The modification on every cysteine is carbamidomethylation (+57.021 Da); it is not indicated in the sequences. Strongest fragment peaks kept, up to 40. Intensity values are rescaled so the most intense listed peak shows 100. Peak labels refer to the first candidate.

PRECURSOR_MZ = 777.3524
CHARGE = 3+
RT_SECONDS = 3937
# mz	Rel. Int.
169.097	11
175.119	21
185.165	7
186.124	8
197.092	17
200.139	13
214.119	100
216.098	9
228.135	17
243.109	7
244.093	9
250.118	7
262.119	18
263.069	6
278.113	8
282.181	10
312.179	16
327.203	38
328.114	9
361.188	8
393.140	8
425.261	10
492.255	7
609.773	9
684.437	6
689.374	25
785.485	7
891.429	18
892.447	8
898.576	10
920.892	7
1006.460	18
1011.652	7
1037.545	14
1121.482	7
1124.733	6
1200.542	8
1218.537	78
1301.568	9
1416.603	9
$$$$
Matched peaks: [(175.119, "y1 +R"), (312.179, "y2 +H"), (425.261, "y3 +L"), (689.374, "y5 +TY"), (891.429, "y7 +SD"), (1006.460, "y8 +D"), (1121.482, "y9 +D"), (1218.537, "y10 +P"), (609.773, "y10++"), (214.119, "b2 +VN"), (327.203, "b3 +I"), (1301.568, "y11-CH4SO"), (1416.603, "y12-CH4SO"), (197.092, "b2-NH3"), (186.124, "a2"), (200.139, "internal NI-CO"), (228.135, "internal NI"), (250.118, "internal NY-CO"), (262.119, "internal FN"), (263.069, "internal DM[Oxidation]"), (278.113, "internal NY"), (328.114, "internal PDD"), (361.188, "internal VFN"), (393.140, "internal NYD")]
Top candidate: VNIVFNYDM[Oxidation]PDDSDTYLHR
Reliability: 99%
Mods: oxidation on M9
Bond coverage: 10 of 18
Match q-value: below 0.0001
Organism: Dreissena polymorpha
Measured neutral mass: 2329.035 Da

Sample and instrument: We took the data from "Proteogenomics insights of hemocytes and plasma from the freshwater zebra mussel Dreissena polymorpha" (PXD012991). The sample was prepared from Dreissena polymorpha. Digestion protease: trypsin. Acquisition was done on Q Exactive.